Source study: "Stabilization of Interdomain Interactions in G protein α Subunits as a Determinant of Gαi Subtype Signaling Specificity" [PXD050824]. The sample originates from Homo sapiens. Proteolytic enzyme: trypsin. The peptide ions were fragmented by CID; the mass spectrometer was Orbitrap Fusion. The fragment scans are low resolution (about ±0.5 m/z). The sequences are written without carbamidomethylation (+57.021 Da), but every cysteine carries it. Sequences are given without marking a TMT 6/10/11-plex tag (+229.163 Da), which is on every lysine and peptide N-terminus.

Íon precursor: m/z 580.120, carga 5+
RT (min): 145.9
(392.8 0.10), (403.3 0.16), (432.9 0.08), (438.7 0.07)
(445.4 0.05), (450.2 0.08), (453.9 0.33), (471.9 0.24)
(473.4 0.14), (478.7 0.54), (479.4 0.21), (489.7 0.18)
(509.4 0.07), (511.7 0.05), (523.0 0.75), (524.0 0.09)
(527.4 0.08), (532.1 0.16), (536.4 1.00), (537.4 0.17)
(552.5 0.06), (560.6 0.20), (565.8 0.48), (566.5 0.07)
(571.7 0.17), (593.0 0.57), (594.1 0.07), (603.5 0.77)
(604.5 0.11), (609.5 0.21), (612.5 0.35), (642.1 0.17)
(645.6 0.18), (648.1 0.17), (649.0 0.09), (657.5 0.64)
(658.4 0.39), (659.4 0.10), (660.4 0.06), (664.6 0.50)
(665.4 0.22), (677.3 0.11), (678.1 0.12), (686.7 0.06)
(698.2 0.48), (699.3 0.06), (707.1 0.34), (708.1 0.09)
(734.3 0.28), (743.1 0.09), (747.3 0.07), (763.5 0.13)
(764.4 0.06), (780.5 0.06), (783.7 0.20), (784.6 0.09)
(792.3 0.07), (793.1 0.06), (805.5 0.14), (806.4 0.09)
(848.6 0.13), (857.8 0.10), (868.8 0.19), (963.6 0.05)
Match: GEELFTGVVPILVELDGDVN[+0.9840]GHK (prob. 0.90)
Formula: C125[13C]8H212N28[15N]2O41; Calculated monoisotopic mass: 2895.5635 Da; Taxon: Aequorea victoria; Residues the ladder does not order: G1-L4, P10-I11, G17-D18, V19-K23
Identified fragments: 392.8: y5²⁺; 478.7: y7²⁺; 509.4: y12³⁺; 536.4: y8²⁺; 593.0: y9²⁺; 612.5: y15³⁺; 645.6: y16³⁺; 657.5: y10²⁺; 664.6: y17³⁺; 707.1: y11²⁺; 743.1: b12²⁺; 747.3: y19³⁺; 763.5: y12²⁺; 783.7: b13-H2O²⁺; 805.5: b5; 806.4: b5 M+1; 868.8: y14²⁺; 963.6: b7